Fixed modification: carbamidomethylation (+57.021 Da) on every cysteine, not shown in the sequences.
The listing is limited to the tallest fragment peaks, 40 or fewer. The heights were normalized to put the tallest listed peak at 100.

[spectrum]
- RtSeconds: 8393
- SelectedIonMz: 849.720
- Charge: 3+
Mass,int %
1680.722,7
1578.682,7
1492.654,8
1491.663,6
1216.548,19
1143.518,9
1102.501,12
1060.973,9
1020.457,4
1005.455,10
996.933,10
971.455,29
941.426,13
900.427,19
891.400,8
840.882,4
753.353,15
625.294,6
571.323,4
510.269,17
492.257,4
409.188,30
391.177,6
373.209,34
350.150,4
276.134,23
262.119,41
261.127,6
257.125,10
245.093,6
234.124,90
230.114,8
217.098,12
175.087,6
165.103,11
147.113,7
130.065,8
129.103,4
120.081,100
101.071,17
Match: NFFQQTTTSFQNMAFQDHPEK at M+1
Match confidence: probable
Mods: none
Molecular formula: C113H160N30O36S
Matched intensity: 87%
Bonds covered: 14 of 20
Source protein: Nesprin-2 (SYNE2, Q8WXH0)
Residues: 3597-3617
Observed mass: 2546.138 Da (M+1 peak)
Explained peaks: 120.081 immonium F, 234.124 a2, 262.119 b2, 373.209 y3, 409.188 b3, 971.455 y8, 276.134 internal-FQ, 900.427 y7, 1216.548 y10, 101.071 immonium Q, 510.269 y4, 753.353 y6, 941.426 y16++, 1102.501 y9, 996.933 y17-NH3++, 1005.455 y17++, 257.125 internal-QQ, 1060.973 y18-NH3++, 230.114 internal-QT, 1492.654 y12 isotope, 130.065 y2-NH3++, 147.113 y1, 391.177 b3-H2O, 1491.663 y12, 625.294 y5, 245.093 b2-NH3, 492.257 y4-H2O, 129.103 y1-H2O

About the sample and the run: Sample from Homo sapiens. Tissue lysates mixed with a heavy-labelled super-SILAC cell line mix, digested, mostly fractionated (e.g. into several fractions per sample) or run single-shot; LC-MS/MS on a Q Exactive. Recorded for this sample: material: cell line. Protein cleavage by trypsin. Fragment ions were generated by HCD.